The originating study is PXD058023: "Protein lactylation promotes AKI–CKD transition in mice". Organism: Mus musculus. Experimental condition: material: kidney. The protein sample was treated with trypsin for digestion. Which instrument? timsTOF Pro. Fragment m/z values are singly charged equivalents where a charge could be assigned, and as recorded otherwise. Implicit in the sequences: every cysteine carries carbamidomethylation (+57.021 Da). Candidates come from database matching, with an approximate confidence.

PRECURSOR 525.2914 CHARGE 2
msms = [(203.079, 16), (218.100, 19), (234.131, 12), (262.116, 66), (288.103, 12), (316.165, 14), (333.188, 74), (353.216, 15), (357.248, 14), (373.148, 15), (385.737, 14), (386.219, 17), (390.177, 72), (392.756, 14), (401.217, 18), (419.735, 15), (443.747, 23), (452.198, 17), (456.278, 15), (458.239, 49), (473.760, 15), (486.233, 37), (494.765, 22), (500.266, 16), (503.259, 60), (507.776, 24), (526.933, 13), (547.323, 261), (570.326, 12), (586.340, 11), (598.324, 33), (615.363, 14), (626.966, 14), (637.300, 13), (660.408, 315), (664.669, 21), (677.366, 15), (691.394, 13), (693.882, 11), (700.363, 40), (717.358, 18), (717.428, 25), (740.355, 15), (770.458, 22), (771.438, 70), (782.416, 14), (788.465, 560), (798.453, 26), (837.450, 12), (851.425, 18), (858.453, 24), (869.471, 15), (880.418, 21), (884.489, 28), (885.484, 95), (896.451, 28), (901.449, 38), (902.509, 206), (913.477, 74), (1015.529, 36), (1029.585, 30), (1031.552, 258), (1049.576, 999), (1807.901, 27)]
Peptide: FNQLK[hydroxyisobutyryl]WK
Estimated confidence: probable, 90%
Runners-up: none found
Molecular formula: C51H76N12O12; Monoisotopic mass: 1048.5706 Da; Intensity explained: 71%; Organism: Mus musculus; Observed mass: 1048.568 Da; Residues the ladder does not order: W6-K7
Peaks accounted for:
262.116	b2+
316.165	y2-NH3+
333.188	y2+
373.148	b3-NH3+
386.219	y5-NH3++
390.177	b3+
401.217	int(K[hydroxyisobutyryl]W)
456.278	int(QLK[hydroxyisobutyryl])
486.233	b4-NH3+
503.259	b4+
547.323	y3+
570.326	int(NQLK[hydroxyisobutyryl])
660.408	y4+
700.363	b5-NH3+
771.438	y5-NH3+
788.465	y5+
885.484	y6-NH3+
902.509	y6+
1049.576	precursor+